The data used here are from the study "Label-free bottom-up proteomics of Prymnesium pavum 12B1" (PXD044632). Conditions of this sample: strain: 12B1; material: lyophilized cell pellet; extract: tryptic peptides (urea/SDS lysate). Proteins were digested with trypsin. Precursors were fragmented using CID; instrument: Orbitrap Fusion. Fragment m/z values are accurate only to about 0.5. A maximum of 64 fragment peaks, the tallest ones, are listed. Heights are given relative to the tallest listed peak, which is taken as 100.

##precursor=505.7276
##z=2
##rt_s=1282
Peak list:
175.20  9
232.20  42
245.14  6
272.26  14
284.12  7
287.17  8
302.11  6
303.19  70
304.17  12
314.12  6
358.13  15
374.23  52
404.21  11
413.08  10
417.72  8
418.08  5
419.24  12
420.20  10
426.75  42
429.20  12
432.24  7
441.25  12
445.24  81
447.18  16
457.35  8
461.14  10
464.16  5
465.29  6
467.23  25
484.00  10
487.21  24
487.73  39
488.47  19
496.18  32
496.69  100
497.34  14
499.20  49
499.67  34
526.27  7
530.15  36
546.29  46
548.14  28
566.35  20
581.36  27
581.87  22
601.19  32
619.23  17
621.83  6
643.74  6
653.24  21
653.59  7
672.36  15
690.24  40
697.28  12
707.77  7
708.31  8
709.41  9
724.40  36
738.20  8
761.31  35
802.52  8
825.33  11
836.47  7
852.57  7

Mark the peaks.
496.69: p-H2O++; 445.24: y5; 303.19: y3; 374.23: y4; 546.29: y6; 232.20: y2; 690.24: b7-H2O; 761.31: b8-H2O; 548.14: b5-H2O; 566.35: b5; 619.23: b6-H2O; 447.18: b4-H2O; 441.25: y9++; 175.20: y1; 709.41: y7; 708.31: b7; 836.47: b9; 284.12: b3-H2O; 432.24: y9-H2O++; 465.29: b4; 302.11: b3

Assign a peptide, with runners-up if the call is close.
EGDYTAAAGR [0.99]